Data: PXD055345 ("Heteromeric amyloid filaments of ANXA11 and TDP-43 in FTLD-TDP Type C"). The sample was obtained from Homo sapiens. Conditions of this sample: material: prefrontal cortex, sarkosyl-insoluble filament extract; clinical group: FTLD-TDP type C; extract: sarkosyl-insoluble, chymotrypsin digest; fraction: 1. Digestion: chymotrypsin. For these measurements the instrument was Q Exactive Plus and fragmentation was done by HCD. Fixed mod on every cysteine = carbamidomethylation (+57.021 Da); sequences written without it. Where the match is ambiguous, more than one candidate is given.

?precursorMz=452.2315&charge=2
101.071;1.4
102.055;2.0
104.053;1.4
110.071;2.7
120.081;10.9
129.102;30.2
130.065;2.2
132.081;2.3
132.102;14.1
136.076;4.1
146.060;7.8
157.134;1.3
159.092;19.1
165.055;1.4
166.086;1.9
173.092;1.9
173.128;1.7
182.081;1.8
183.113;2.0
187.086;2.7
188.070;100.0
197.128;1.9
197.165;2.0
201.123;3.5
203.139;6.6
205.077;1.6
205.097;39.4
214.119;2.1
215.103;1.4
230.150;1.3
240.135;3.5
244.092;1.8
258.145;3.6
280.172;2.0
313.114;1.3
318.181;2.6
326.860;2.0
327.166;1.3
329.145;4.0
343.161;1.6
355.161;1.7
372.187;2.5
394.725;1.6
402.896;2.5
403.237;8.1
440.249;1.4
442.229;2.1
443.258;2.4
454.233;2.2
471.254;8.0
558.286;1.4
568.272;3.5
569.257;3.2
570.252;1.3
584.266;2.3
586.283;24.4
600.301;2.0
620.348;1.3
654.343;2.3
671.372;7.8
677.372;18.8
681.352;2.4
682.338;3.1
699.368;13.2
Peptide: KENVDIW
How sure: fair, 65%
Lower-ranked matches: KENVDLW (speculative, 30%)
Mass alone cannot separate the I and L versions.
Matched peaks for the leading candidate: {"205.097": "y1", "318.181": "y2", "258.145": "b2", "372.187": "b3", "471.254": "b4", "586.283": "b5", "699.368": "b6", "187.086": "y1-H2O", "240.135": "b2-H2O", "355.161": "b3-NH3", "454.233": "b4-NH3", "568.272": "b5-H2O", "569.257": "b5-NH3", "681.352": "b6-H2O", "682.338": "b6-NH3", "230.150": "a2", "443.258": "a4", "558.286": "a5", "671.372": "a6", "329.145": "internal NVD", "343.161": "internal ENV", "442.229": "internal NVDI", "102.055": "imm(E)", "159.092": "imm(W)"}